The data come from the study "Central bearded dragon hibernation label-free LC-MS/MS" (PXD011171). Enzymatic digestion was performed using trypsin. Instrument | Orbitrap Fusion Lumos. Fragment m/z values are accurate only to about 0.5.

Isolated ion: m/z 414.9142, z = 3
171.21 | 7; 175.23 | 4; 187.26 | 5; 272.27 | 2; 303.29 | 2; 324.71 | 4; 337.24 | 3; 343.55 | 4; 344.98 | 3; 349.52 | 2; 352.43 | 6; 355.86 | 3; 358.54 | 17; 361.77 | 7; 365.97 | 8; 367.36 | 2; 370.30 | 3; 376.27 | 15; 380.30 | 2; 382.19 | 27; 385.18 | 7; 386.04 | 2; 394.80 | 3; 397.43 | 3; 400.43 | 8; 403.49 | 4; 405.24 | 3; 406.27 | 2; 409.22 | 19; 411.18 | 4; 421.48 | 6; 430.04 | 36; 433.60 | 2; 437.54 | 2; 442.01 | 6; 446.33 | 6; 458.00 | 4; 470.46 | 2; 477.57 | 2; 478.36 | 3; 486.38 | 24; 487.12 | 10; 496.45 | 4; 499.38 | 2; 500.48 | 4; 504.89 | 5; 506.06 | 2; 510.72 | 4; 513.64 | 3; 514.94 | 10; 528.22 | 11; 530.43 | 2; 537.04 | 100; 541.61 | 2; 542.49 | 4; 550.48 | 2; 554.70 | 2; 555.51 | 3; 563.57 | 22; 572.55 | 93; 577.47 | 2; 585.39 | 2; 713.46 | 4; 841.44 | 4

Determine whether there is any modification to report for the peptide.
No, none to report.

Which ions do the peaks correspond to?
446.33 y4, 365.97 y6^2 +QR, 430.04 y7^2 +K, 486.38 y8^2 +I, 537.04 y9^2 +T, 358.54 y9^3, 572.55 y10^2 +A, 382.19 y10^3, 171.21 b2 +VA, 272.27 b3 +T, 385.18 b4 +I, 563.57 y10-H2O^2, 528.22 y9-H2O^2 or y9-NH3^2, 409.22 prec-H2O^3, 386.04 b4+i

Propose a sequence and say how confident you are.
VATIKQRPSSR, probability 99%

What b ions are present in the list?
b2, b3 and b4.